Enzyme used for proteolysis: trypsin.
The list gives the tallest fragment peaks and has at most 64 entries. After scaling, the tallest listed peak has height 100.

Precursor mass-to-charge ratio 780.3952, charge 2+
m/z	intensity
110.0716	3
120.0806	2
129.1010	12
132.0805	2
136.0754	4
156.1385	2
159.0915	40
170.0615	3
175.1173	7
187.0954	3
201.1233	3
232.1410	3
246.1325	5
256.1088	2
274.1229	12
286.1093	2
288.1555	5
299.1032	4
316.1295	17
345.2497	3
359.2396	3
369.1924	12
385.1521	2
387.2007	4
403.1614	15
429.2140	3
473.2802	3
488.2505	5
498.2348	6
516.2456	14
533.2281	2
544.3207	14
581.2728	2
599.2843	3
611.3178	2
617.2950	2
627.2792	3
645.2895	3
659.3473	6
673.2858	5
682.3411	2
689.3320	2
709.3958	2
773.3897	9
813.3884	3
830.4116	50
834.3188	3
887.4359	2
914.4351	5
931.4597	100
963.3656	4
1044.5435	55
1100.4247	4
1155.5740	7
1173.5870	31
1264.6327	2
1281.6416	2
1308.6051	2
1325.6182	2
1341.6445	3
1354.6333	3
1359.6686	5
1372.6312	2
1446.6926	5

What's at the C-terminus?
It is arginine (R).

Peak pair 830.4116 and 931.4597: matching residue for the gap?
Delta = 101.0481; match: threonine (T) (residue mass 101.0477).

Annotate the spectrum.
y(1) at 175.1173 | y(3) at 359.2396 | y(4) at 473.2802 | y(5) at 544.3207 | y(6) at 659.3473 | y(7) at 773.3897 | y(8) at 830.4116 | y(9) at 931.4597 | y(10) at 1044.5435 | y(11) at 1173.5870 | y(12) at 1359.6686 | y(13) at 1446.6926 | b(2) at 201.1233 | b(3) at 387.2007 | b(4) at 516.2456 | y(8)-NH3 at 813.3884 | y(9)-NH3 at 914.4351 | y(11)-H2O at 1155.5740 | y(12)-H2O at 1341.6445 | b(3)-H2O at 369.1924 | b(4)-H2O at 498.2348 | b(5)-H2O at 611.3178 | a(4) at 488.2505 | int WE at 316.1295 | int SWE-H2O at 385.1521 | int SWE at 403.1614 | int WEI at 429.2140 | immonium W at 159.0915

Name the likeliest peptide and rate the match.
1. ISWEITGNDANALR (prob. 99%)

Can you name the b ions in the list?
b2, b3 and b4.

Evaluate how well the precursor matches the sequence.
Computed m/z 780.3943, giving +1.2 ppm error.